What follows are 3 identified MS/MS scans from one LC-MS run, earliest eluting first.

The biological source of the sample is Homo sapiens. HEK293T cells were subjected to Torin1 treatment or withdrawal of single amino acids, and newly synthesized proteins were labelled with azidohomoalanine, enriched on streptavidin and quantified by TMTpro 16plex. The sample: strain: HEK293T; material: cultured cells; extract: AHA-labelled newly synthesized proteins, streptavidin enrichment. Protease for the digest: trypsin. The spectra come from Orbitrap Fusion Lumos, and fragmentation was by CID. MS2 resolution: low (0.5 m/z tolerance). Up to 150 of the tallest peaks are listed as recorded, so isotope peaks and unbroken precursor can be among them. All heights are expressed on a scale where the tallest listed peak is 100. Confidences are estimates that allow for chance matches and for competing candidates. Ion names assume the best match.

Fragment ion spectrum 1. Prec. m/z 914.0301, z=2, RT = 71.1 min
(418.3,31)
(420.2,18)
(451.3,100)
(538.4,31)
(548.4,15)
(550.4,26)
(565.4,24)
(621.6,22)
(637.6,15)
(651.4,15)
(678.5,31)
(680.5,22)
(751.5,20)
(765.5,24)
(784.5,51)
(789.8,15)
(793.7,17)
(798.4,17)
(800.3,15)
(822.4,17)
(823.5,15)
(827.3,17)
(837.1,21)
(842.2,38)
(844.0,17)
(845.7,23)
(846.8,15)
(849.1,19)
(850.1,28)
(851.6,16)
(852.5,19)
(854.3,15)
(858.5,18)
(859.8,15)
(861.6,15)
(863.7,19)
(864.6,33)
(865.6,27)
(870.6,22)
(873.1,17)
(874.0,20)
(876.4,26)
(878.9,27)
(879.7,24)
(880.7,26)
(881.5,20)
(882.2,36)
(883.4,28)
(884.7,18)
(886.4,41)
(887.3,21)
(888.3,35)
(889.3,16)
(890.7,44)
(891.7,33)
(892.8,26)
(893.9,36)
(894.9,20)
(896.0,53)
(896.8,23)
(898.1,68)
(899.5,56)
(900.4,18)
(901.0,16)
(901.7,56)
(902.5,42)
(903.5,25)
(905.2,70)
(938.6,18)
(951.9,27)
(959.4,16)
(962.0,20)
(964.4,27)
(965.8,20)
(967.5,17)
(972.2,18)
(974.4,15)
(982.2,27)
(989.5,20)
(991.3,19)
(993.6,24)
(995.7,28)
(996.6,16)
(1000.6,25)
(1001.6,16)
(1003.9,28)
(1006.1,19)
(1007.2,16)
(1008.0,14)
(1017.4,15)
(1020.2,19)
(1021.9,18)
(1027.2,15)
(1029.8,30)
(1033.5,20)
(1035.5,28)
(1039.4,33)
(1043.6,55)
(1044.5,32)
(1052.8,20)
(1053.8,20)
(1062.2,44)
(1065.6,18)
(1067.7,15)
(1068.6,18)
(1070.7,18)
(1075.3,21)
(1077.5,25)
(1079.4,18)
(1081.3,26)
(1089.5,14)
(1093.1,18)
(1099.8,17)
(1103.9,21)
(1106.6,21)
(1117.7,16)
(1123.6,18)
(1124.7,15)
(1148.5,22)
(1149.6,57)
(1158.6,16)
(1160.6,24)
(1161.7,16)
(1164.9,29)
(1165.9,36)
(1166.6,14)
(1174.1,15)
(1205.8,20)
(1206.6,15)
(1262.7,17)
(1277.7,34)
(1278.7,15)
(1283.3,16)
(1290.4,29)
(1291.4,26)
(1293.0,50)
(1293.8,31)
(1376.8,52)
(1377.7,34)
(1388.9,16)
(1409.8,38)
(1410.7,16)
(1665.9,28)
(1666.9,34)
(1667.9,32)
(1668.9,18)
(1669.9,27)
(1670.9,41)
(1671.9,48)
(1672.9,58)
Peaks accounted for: 451.3 = y1 +K(tmtpro); 550.4 = y2 +V; 784.5 = y4 +YA; 899.5 = y5 +D; 1149.6 = y7 +SY; 1262.7 = y8 +L; 1409.8 = y9 +F; 418.3 = b1 +(tmtpro)-L; 565.4 = b2 +F; 678.5 = b3 +L; 765.5 = b4 +S; 1043.6 = b6 +YD; 1277.7 = b8 +YA; 1376.8 = b9 +V; 905.2 = p-H2O 2+; 900.4 = y5 M+1; 1044.5 = b6 M+1; 1278.7 = b8 M+1; 1377.7 = b9 M+1; 1410.7 = y9 M+1
Peptide call: (tmtpro)-LFLSYDYAVK(tmtpro) 99%

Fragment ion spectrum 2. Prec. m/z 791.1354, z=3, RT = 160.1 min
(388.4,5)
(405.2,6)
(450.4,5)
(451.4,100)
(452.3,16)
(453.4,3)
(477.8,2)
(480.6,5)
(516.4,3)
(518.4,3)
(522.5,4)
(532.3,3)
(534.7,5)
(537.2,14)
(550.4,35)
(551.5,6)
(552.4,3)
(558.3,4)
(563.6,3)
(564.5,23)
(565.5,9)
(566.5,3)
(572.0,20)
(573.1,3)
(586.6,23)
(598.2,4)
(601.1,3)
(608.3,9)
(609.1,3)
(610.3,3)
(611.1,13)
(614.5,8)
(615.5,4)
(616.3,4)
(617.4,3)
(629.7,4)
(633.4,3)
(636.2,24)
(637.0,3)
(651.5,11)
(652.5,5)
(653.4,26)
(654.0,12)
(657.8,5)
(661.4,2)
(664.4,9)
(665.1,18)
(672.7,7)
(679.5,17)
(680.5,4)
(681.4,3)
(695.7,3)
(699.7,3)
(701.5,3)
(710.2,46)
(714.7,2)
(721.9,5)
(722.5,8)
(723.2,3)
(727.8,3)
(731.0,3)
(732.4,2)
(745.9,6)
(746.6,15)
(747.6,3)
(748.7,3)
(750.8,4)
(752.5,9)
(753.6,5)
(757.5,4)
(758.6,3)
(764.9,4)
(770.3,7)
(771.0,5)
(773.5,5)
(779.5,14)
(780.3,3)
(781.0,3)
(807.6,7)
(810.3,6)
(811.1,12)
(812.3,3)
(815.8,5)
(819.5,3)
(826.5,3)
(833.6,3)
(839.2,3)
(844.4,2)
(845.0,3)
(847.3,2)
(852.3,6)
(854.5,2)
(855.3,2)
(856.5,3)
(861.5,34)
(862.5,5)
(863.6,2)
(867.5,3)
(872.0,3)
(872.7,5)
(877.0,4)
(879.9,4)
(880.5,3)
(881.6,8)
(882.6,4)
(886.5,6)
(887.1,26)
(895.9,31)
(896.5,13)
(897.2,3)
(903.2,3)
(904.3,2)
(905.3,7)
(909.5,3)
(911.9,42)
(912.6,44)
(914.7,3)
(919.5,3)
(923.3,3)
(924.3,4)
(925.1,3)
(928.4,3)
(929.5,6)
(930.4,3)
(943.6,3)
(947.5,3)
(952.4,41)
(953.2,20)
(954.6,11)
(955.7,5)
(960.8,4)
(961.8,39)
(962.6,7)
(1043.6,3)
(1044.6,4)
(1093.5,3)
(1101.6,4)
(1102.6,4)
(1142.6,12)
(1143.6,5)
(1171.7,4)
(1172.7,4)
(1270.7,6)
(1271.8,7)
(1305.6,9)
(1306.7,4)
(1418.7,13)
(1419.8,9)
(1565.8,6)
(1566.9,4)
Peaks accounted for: 451.4 = y1 +K(tmtpro); 564.5 = y2 +L; 651.5 = y3 +S; 752.5 = y4 +T; 881.6 = y5 +E; 1101.6 = y7 +GY; 701.5 = b4; 1171.7 = b8; 586.6 = b8 2+; 1270.7 = b9 +V; 636.2 = b9 2+; 664.4 = b10 2+ +G; 895.9 = b14-H2O 2+; 952.4 = b15-H2O 2+; 452.3 = y1 M+1; 565.5 = y2 M+1; 652.5 = y3 M+1; 753.6 = y4 M+1; 882.6 = y5 M+1
Peptide call: (tmtpro)-VAIIEELVVGYETSLK(tmtpro) 90%

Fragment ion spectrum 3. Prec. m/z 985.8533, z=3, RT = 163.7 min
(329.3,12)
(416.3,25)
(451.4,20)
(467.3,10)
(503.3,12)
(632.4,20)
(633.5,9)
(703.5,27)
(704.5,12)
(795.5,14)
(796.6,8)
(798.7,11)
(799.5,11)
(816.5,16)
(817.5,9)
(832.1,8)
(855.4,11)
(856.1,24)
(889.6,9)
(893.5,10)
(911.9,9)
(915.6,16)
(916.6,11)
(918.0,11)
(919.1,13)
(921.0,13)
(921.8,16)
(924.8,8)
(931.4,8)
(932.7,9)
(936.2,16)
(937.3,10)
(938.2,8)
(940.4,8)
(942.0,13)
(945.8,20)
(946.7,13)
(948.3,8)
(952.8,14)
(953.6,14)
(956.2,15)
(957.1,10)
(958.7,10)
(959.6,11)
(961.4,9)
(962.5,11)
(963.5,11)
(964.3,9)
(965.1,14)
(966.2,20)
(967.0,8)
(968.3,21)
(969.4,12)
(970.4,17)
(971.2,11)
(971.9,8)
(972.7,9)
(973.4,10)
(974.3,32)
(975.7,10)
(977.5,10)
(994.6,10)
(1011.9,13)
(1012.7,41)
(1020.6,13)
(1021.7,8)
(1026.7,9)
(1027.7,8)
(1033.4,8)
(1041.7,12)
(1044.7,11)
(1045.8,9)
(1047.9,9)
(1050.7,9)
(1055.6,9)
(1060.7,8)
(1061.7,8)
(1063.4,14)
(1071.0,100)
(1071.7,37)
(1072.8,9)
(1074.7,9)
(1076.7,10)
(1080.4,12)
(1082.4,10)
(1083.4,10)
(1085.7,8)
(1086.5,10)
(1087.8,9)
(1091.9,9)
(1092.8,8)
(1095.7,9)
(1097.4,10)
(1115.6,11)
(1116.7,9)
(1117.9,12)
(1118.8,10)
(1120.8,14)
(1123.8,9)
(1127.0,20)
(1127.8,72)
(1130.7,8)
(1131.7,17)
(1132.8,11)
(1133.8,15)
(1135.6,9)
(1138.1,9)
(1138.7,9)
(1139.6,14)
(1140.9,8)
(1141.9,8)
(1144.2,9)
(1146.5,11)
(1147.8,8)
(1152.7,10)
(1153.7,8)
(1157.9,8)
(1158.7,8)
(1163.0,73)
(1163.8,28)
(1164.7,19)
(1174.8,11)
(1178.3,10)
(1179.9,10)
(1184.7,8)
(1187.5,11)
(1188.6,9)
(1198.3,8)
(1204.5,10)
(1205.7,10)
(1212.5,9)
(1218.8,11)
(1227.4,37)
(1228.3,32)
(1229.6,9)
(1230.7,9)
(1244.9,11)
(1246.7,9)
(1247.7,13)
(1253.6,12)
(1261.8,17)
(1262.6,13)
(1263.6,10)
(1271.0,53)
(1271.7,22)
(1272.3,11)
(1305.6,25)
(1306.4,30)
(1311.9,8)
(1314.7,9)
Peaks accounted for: 329.3 = y3 +PGR; 416.3 = y4 +S; 503.3 = y5 +S; 632.4 = y6 +E; 703.5 = y7 +A; 816.5 = y8 +L; 915.6 = y9 +V; 1115.6 = y11 +SL; 1246.7 = y12 +M; 795.5 = b4; 1138.7 = b7 +PFV; 1071.0 = b17 2+; 1163.0 = b19 2+ +LA; 1227.4 = b20 2+ +E; 1271.0 = b21 2+ +S; 633.5 = y6 M+1; 704.5 = y7 M+1; 796.6 = b4 M+1; 817.5 = y8 M+1; 916.6 = y9 M+1; 1116.7 = y11 M+1
Peptide call: (tmtpro)-TLEFPFVNGSAEIMSLVLAESSPGR 90%